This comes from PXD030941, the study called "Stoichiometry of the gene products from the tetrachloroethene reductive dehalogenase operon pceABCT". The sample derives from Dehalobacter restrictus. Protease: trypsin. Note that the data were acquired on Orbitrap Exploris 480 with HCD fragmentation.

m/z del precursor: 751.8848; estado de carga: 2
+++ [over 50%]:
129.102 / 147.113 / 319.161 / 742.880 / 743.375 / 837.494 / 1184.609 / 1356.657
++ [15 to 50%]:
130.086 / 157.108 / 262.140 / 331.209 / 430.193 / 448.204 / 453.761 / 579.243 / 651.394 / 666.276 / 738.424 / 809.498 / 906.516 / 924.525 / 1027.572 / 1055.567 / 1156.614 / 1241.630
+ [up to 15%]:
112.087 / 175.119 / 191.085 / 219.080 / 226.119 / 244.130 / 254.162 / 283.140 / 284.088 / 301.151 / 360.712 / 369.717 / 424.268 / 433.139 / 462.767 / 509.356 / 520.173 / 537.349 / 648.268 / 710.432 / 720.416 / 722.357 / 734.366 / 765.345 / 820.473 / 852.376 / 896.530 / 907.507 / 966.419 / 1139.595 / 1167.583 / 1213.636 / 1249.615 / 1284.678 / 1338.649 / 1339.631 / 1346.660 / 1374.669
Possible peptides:
  RPGLINSVSMEGDK | very strong, 99%
Chemical formula: C62H107N19O22S
Calculated mass: 1501.7559 Da
Precursor mass error: -0.6 ppm
Explained intensity: 91%
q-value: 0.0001
Protein: Methyltetrahydrofolate cobalamin methyltransferase (GQ588_00950, A0A857DDM9)
Location: 91-104
Species: Dehalobacter restrictus
Measured neutral mass: 1501.755 Da
Order taken from the database: G3-L4
Explained peaks:
319.161,y(3)
743.375,parent-NH3 2+
147.113,y(1)
1184.609,b(11)
1356.657,b(13)
129.102,y(1)-H2O
742.880,parent-H2O 2+
837.494,b(8)
924.525,b(9)
666.276,y(6)
1055.567,b(10)
448.204,y(4)
262.140,y(2)
809.498,a(8)
1027.572,a(10)
1156.614,a(11)
130.086,y(1)-NH3
1241.630,b(12)
430.193,y(4)-H2O
579.243,y(5)
738.424,b(7)
906.516,b(9)-H2O
651.394,b(6)
453.761,b(9)-H2O 2+
462.767,b(9) 2+
896.530,a(9)
1346.660,y(13)
254.162,b(2)
1339.631,b(13)-NH3
907.507,b(9)-NH3
537.349,b(5)
966.419,y(9)
852.376,y(8)
1167.583,b(11)-NH3
1213.636,a(12)
509.356,a(5)
191.085,SM-CO internal
1338.649,b(13)-H2O
424.268,b(4)
244.130,y(2)-H2O
112.087,Imm-R-NH3
360.712,b(7)-H2O 2+
820.473,b(8)-NH3
648.268,y(6)-H2O
219.080,SM internal
433.139,MEGD internal
301.151,y(3)-H2O
1249.615,y(12)
710.432,a(7)
720.416,b(7)-H2O
369.717,b(7) 2+
765.345,y(7)